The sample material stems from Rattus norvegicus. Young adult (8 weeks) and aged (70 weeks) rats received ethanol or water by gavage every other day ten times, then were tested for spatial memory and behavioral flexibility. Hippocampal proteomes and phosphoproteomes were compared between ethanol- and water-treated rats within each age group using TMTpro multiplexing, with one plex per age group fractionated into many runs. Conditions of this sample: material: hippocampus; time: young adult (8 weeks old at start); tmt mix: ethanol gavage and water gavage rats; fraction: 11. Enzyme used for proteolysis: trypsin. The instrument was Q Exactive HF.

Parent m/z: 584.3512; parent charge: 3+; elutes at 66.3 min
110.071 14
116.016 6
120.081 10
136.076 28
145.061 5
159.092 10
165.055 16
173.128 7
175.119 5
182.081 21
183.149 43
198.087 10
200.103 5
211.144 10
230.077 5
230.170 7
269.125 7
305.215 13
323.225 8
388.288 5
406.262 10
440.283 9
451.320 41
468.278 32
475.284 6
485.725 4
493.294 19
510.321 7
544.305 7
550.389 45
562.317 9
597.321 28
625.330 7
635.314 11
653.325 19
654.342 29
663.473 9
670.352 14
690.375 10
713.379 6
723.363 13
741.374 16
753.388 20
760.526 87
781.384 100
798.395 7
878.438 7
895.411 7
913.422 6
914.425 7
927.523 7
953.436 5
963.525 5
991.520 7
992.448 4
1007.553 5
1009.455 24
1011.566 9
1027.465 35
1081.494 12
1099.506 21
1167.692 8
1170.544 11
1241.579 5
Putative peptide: (+304.21)-TSC(+57.02)QPIPIVK(+304.21)
Confidence: confident, 99%
Alternative assignments: n/a
Intensity explained: 41% | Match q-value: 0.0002
Marked peaks:
mz,ion
305.215,intact tag
406.262,b1
451.320,y1
475.284,b2-H2O
493.294,b2
550.389,y2
625.330,a3
635.314,b3-H2O
653.325,b3
663.473,y3
753.388,a4
760.526,y4
781.384,b4
878.438,b5
963.525,a6
991.520,b6